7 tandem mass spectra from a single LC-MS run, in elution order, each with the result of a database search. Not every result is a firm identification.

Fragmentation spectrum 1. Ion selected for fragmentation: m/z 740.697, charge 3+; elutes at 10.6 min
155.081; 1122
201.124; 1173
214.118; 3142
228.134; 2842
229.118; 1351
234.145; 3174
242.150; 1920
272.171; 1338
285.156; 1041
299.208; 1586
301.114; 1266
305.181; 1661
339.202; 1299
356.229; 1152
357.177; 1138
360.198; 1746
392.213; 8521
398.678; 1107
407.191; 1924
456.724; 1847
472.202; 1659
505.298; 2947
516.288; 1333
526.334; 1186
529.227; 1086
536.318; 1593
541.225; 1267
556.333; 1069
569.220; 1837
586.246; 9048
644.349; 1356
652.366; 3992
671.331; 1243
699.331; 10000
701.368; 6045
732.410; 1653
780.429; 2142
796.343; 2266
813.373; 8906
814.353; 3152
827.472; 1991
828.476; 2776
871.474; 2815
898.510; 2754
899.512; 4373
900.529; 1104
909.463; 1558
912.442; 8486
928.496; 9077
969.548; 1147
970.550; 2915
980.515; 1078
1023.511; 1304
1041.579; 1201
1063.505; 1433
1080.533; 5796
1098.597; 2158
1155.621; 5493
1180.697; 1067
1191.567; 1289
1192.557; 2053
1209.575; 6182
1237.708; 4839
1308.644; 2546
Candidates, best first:
#1 [Carbamidomethyl]-LGEDNINVVEGNEQFISASK (0.60)
#2 something unlisted (0.40)
Precursor neutral mass: 2219.069 Da
Fragment annotation: [(234.145, "y2 +SK"), (305.181, "y3 +A"), (392.213, "y4 +S"), (505.298, "y5 +I"), (652.366, "y6 +F"), (780.429, "y7 +Q"), (909.463, "y8 +E"), (1023.511, "y9 +N"), (1080.533, "y10 +G"), (1209.575, "y11 +E"), (1308.644, "y12 +V"), (228.134, "b2 +[Carbamidomethyl]-LG"), (357.177, "b3 +E"), (472.202, "b4 +D"), (586.246, "b5 +N"), (699.331, "b6 +I"), (813.373, "b7 +N"), (912.442, "b8 +V"), (1063.505, "y10-17"), (1191.567, "y11-18"), (1192.557, "y11-17"), (569.220, "b5-17"), (796.343, "b7-17"), (671.331, "a6"), (201.124, "IS internal"), (214.118, "NV internal"), (229.118, "VE internal"), (301.114, "EGN internal")]

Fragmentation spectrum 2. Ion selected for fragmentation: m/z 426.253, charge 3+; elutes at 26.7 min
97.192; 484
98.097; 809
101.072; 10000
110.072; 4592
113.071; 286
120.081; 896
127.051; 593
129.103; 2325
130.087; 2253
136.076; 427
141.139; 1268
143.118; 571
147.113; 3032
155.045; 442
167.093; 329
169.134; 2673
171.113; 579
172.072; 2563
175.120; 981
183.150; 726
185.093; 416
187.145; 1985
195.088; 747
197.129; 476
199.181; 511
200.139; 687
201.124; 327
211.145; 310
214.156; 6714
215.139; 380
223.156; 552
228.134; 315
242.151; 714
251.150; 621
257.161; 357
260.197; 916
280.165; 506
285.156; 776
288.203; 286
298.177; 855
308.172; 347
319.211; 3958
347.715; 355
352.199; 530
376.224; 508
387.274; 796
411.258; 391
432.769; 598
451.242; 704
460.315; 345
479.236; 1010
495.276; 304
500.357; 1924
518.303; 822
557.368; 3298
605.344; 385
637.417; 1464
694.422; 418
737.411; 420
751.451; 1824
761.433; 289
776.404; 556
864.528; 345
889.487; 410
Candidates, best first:
#1 [Carbamidomethyl]-ALGNIGHPSILK (0.65)
#2 something unlisted (0.35)
Precursor neutral mass: 1275.737 Da
Fragment annotation: [(147.113, "y1 +K"), (260.197, "y2 +L"), (187.145, "y3^2+ +I"), (460.315, "y4 +S"), (557.368, "y5 +P"), (694.422, "y6 +H"), (347.715, "y6^2+"), (751.451, "y7 +G"), (376.224, "y7^2+"), (864.528, "y8 +I"), (432.769, "y8^2+"), (518.303, "y10^2+ +GN"), (242.151, "b2 +[Carbamidomethyl]-AL"), (129.103, "y1-18"), (130.087, "y1-17"), (101.072, "a1"), (214.156, "a2"), (143.118, "LG-28 internal"), (167.093, "GH-28 internal"), (171.113, "LG internal"), (172.072, "GN internal"), (185.093, "PS internal"), (195.088, "GH internal"), (200.139, "NI-28 internal"), (201.124, "SI internal"), (228.134, "NI internal"), (280.165, "PSI-18 internal"), (285.156, "LGN internal"), (298.177, "PSI internal"), (308.172, "IGH internal"), (411.258, "PSIL internal"), (110.072, "imm H")]

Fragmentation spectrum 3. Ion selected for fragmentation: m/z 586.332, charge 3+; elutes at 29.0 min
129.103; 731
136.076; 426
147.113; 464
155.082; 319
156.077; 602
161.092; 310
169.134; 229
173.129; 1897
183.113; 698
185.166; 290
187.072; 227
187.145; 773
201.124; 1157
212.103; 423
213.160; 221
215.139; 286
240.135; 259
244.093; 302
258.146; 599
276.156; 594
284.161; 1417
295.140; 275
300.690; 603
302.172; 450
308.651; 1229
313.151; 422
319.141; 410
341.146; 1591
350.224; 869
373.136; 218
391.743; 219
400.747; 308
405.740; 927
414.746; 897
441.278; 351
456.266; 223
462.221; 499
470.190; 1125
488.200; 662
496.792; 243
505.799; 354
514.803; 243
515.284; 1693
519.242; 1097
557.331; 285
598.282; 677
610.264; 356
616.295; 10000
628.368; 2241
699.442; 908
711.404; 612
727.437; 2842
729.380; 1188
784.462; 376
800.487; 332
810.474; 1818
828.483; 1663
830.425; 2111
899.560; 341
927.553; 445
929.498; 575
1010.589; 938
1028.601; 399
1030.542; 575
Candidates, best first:
#1 ATK[Trimethyl]GDLVTVTLPGGEEK (0.80)
#2 something unlisted (0.20)
Precursor neutral mass: 1755.974 Da
Fragment annotation: [(147.113, "y1 +K"), (276.156, "y2 +E"), (462.221, "y4 +GE"), (519.242, "y5 +G"), (616.295, "y6 +P"), (308.651, "y6^2+"), (729.380, "y7 +L"), (830.425, "y8 +T"), (929.498, "y9 +V"), (1030.542, "y10 +T"), (515.284, "b5"), (258.146, "b5^2+"), (628.368, "b6 +L"), (727.437, "b7 +V"), (828.483, "b8 +T"), (414.746, "b8^2+"), (927.553, "b9 +V"), (1028.601, "b10 +T"), (514.803, "b10^2+"), (129.103, "y1-18"), (598.282, "y6-18"), (155.082, "b2-18"), (810.474, "b8-18"), (405.740, "b8-18^2+"), (1010.589, "b10-18"), (505.799, "b10-18^2+"), (699.442, "a7"), (800.487, "a8"), (899.560, "a9"), (173.129, "VT-28 internal"), (183.113, "VT-18 internal"), (185.166, "LV-28 internal"), (187.072, "GE internal"), (187.145, "TL-28 internal"), (201.124, "VT internal"), (212.103, "PGG internal"), (213.160, "LV internal"), (215.139, "TL internal"), (244.093, "GGE internal"), (284.161, "TVT-18 internal"), (302.172, "TVT internal"), (341.146, "PGGE internal"), (373.136, "GGEE internal"), (470.190, "PGGEE internal")]

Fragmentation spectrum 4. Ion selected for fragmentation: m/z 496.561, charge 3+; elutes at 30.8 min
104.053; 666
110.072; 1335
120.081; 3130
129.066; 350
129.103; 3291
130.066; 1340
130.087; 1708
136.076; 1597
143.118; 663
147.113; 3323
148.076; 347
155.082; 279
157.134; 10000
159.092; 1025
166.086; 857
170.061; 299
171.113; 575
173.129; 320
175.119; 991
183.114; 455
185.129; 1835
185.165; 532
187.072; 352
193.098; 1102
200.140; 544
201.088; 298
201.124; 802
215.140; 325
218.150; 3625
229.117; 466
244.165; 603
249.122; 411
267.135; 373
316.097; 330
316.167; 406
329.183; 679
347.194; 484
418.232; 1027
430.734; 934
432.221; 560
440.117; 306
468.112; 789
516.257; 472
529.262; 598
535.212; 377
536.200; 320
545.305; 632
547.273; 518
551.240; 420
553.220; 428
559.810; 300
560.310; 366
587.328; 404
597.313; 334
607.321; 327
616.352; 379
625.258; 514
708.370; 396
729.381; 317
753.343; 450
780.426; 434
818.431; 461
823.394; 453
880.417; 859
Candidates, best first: none found
Precursor neutral mass: 1486.661 Da

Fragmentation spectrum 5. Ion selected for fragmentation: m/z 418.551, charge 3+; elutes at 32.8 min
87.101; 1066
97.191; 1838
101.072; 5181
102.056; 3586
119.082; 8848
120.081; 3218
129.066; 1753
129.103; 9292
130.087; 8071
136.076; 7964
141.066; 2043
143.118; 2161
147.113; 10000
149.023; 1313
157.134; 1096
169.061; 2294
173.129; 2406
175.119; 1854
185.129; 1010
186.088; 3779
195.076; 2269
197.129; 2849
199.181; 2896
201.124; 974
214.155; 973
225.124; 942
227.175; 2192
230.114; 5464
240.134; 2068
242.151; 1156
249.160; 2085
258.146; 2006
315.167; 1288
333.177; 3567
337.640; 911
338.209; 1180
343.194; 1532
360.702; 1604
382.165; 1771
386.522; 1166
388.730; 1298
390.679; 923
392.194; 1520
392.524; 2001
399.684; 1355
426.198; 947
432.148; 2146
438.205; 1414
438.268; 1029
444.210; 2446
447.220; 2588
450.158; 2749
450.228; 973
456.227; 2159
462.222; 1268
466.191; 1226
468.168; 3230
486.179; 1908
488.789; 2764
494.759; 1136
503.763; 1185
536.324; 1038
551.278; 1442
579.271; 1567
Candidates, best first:
#1 TQLLAQLEGEK, carrying an aluminium ion in place of three protons (+23.958 Da) at an undetermined site (0.90)
Precursor neutral mass: 1252.631 Da
Fragment annotation: [(147.113, "y1 +K"), (333.177, "y3 +GE"), (486.179, "y4 +E[Cation:Al]"), (399.684, "y7^2+ +AQL"), (456.227, "y8^2+ +L"), (230.114, "b2 +TQ"), (343.194, "b3 +L"), (129.103, "y1-18"), (130.087, "y1-17"), (258.146, "y2-18"), (315.167, "y3-18"), (468.168, "y4-18"), (390.679, "y7-18^2+"), (447.220, "y8-18^2+"), (503.763, "y9-18^2+"), (438.268, "b4-18"), (466.191, "AQLE[Cation:Al] internal"), (101.072, "imm Q"), (102.056, "imm E")]

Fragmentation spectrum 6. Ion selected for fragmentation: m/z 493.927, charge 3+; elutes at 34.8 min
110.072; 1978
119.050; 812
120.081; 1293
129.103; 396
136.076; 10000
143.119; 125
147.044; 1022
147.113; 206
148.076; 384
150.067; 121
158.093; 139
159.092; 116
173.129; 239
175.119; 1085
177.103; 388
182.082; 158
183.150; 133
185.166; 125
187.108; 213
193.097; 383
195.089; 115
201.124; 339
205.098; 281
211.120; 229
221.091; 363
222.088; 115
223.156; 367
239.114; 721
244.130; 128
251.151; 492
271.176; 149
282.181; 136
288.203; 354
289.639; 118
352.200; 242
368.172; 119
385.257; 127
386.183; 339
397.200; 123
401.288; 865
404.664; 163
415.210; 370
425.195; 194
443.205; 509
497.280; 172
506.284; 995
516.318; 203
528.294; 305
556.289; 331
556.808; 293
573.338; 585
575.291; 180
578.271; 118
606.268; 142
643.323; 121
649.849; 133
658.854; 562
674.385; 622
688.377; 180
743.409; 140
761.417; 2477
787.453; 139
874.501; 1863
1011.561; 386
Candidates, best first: no reliable match
Precursor neutral mass: 1478.759 Da

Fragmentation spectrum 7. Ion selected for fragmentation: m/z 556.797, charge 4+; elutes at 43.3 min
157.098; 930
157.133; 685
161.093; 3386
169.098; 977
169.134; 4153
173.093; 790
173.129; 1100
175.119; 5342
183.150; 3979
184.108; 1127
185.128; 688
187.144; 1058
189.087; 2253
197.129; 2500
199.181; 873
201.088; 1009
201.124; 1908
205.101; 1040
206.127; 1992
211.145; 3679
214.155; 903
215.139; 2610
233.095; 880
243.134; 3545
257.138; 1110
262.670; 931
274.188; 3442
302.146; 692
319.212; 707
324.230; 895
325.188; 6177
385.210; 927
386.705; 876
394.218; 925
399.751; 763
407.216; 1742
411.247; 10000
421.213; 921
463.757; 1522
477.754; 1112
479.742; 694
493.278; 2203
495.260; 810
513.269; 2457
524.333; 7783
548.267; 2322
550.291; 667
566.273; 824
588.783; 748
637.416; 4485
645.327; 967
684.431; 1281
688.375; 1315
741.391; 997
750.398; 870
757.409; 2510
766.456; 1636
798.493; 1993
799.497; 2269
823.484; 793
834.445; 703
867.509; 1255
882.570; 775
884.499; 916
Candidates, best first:
#1 TSPVQPAPLIAEETEIIHVR plus an aluminium ion in place of three protons (+23.958 Da), site not determined (0.90)
Precursor neutral mass: 2223.159 Da
Fragment annotation: [(175.119, "y1 +R"), (274.188, "y2 +V"), (411.247, "y3 +H"), (206.127, "y3^2+"), (524.333, "y4 +I"), (262.670, "y4^2+"), (637.416, "y5 +I"), (319.212, "y5^2+"), (766.456, "y6 +E"), (867.509, "y7 +T"), (189.087, "b2 +TS"), (385.210, "b4 +PV"), (513.269, "b5 +Q"), (394.218, "y3-17"), (566.273, "y9-18^2+"), (495.260, "b5-18"), (161.093, "a2"), (157.133, "IA-28 internal"), (169.098, "PA internal"), (169.134, "PV-28 internal"), (183.150, "PL-28 internal"), (185.128, "IA internal"), (197.129, "PV internal"), (211.145, "PL internal"), (215.139, "EI-28 internal"), (243.134, "EI internal"), (324.230, "PLI internal"), (325.188, "PVQ internal"), (493.278, "EIIH internal"), (548.267, "PLIAE[Cation:Al] internal")]

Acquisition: Six edible insect species were profiled by nanoflow LC-MS/MS to build homology-based protein databases and detect allergens. The design compares species rather than treatments. Recorded for this sample: material: dried whole insect powder. Proteins were subjected to digestion with trypsin. Spectra from Q Exactive HF.